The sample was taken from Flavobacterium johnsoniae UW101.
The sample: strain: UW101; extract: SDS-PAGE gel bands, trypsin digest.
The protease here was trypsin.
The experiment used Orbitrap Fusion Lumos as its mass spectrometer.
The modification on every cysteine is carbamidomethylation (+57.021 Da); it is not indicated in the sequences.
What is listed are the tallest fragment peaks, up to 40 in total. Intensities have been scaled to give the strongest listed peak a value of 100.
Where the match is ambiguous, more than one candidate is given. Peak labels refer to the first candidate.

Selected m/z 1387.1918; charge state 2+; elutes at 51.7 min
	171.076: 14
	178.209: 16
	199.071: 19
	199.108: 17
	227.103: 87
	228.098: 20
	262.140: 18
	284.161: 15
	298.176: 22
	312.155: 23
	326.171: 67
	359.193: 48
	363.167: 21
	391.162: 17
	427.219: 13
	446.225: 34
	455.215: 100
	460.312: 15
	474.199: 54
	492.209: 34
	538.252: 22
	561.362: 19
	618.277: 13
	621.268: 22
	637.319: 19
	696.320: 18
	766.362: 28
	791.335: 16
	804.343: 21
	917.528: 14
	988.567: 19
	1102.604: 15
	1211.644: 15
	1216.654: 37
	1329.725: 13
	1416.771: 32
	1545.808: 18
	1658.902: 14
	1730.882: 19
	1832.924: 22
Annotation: 460.312 y4, 561.362 y5 +T, 917.528 y8 +NEL, 988.567 y9 +A, 1102.604 y10 +N, 1216.654 y11 +N, 1329.725 y12 +I, 1416.771 y13 +S, 1545.808 y14 +E, 1658.902 y15 +I, 199.071 b2 +[Delta:H(2)C(2)]-DG, 312.155 b3 +L, 538.252 b5 +PE, 637.319 b6 +V, 766.362 b7 +E, 171.076 a2, 284.161 a3, 326.171 internal-PEV, 455.215 internal-PEVE, 618.277 internal-PEVEY
Candidate: [Delta:H(2)C(2)]-DGLPEVEYGEIESINNANELTSIIK, 80%
Observed mass: 2772.369 Da